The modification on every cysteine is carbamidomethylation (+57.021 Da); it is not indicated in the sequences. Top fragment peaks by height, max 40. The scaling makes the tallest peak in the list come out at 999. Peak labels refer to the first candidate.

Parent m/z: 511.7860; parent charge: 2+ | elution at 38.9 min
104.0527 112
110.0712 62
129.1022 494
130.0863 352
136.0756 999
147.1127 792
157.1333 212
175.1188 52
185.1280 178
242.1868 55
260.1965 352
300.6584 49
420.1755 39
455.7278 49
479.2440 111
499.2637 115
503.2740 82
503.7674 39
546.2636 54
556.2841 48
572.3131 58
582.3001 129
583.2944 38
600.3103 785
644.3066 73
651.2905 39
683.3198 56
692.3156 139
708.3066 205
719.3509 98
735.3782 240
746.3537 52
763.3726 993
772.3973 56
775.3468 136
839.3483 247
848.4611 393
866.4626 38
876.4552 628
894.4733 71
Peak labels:
m/z 129.1022: y1-H2O+
m/z 130.0863: y1-NH3+
m/z 136.0756: imm Y
m/z 147.1127: y1+
m/z 242.1868: y2-H2O+
m/z 260.1965: y2+
m/z 300.6584: b5++
m/z 499.2637: b4+
m/z 503.2740: precursor-NH3++
m/z 572.3131: a5+
m/z 582.3001: b5-H2O+
m/z 600.3103: b5+
m/z 735.3782: a6+
m/z 746.3537: b6-NH3+
m/z 763.3726: b6+
m/z 848.4611: a7+
m/z 866.4626: y7+
m/z 876.4552: b7+
Matches: {"REVNTYLK": "99%"}
Modified residues: none; Elemental formula: C45H75N13O14; Calculated mass: 1021.5556 Da; Bond coverage: 5 of 7; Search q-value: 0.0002; Order taken from the database: E2-N4

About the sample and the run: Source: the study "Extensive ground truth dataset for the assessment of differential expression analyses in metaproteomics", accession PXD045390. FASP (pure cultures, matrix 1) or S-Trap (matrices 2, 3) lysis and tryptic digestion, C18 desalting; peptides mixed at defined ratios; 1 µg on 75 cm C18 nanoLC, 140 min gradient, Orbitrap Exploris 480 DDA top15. The proteins underwent trypsin digestion. Instrument and fragmentation method: Orbitrap Exploris 480, HCD.